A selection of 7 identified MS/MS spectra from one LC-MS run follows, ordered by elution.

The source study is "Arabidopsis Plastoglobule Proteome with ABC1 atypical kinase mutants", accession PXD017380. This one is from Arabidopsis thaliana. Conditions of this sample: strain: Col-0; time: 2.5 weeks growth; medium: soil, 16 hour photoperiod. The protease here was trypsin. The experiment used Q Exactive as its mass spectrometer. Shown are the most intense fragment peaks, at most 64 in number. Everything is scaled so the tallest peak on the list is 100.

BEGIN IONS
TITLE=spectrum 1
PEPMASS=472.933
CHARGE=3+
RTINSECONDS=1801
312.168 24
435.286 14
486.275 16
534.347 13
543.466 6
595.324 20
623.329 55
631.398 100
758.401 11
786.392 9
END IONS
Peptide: RLESHYPVLFR
Assignment confidence: 0.90
Competing matches: -
Matched intensity: 85% | Order taken from the database: R1-S4, V8-R11
Ions assigned: 312.168 (b5 2+), 486.275 (b4), 534.347 (y4), 623.329 (b5), 631.398 (y5), 758.401 (a6), 786.392 (b6)

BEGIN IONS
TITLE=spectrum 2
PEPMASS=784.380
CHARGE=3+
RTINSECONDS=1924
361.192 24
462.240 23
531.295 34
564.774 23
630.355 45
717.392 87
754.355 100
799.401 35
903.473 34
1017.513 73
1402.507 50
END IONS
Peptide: IGPGHYEPPNGSQNWSVAVEGR
Assignment confidence: 0.90
Competing matches: -
Matched intensity: 86% | Order taken from the database: I1-H5, Y6-E7, P8-Q13, A18-R22
Ions assigned: 462.240 (b5), 531.295 (y5), 564.774 (y10-NH3 2+), 630.355 (y6), 717.392 (y7), 754.355 (b7), 799.401 (y15 2+), 903.473 (y8), 1017.513 (y9)

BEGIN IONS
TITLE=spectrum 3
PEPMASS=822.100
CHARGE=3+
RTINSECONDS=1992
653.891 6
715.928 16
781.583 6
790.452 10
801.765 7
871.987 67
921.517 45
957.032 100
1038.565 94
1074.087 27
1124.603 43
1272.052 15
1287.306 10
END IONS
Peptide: SETAYAVYQQHLANRPITVFR
Assignment confidence: 0.90
Competing matches: -
Matched intensity: 88% | Order taken from the database: S1-E2, Q9-R21
Ions assigned: 653.891 (y11-NH3 2+), 790.452 (y13 2+), 871.987 (y14 2+), 921.517 (y15 2+), 957.032 (y16 2+), 1038.565 (y17 2+), 1074.087 (y18 2+), 1124.603 (y19 2+)

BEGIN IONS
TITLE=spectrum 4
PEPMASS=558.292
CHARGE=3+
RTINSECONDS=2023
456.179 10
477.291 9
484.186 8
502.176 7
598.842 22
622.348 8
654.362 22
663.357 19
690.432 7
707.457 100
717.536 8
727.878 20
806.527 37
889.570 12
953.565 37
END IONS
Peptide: AFEEGWM(ox)VPRPPLK
Assignment confidence: 0.90
Competing matches: -
Matched intensity: 87% | Order taken from the database: A1-F2, G5-W6, P9-K14
Ions assigned: 477.291 (y8 2+), 598.842 (y10 2+), 654.362 (y11-H2O 2+), 663.357 (y11 2+), 690.432 (y6-NH3), 707.457 (y6), 727.878 (y12 2+), 806.527 (y7), 889.570 (y8-CH4SO), 953.565 (y8)

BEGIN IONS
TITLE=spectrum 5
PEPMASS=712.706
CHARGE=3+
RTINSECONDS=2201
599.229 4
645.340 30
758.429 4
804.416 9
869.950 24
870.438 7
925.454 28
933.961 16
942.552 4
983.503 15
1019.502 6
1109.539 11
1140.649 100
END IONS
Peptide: VAVQMNDTHPTLAIPELMR
Assignment confidence: 0.90
Competing matches: -
Matched intensity: 89% | Order taken from the database: V1-A2, N6-H9, P10-T11, L12-A13, P15-R19
Ions assigned: 645.340 (y5), 758.429 (y6), 804.416 (y14 2+), 869.950 (y15 2+), 925.454 (y16-NH3 2+), 933.961 (y16 2+), 942.552 (y8), 983.503 (y17 2+), 1140.649 (y10)

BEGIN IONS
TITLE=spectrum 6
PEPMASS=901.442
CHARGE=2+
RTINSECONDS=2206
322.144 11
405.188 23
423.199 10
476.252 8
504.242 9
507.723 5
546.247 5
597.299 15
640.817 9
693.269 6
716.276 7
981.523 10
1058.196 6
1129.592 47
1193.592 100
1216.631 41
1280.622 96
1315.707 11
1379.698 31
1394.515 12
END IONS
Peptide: TGYTVSPDAM(ox)FDIQIK
Assignment confidence: 0.90
Competing matches: -
Matched intensity: 80% | Order taken from the database: T1-Y3, P7-D8, A9-K16
Ions assigned: 322.144 (b3), 504.242 (b5-H2O), 597.299 (y10 2+), 640.817 (y11 2+), 981.523 (y8), 1129.592 (y10-CH4SO), 1193.592 (y10), 1216.631 (y11-CH4SO), 1280.622 (y11), 1379.698 (y12)

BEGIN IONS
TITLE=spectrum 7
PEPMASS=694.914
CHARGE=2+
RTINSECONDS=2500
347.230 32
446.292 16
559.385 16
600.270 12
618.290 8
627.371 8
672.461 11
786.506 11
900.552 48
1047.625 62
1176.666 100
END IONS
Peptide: VLEFNNLLVSLK
Assignment confidence: 0.99
Competing matches: -
Matched intensity: 91% | Order taken from the database: V1-L2, S10-K12
Ions assigned: 347.230 (y3), 446.292 (y4), 559.385 (y5), 672.461 (y6), 786.506 (y7), 900.552 (y8), 1047.625 (y9), 1176.666 (y10)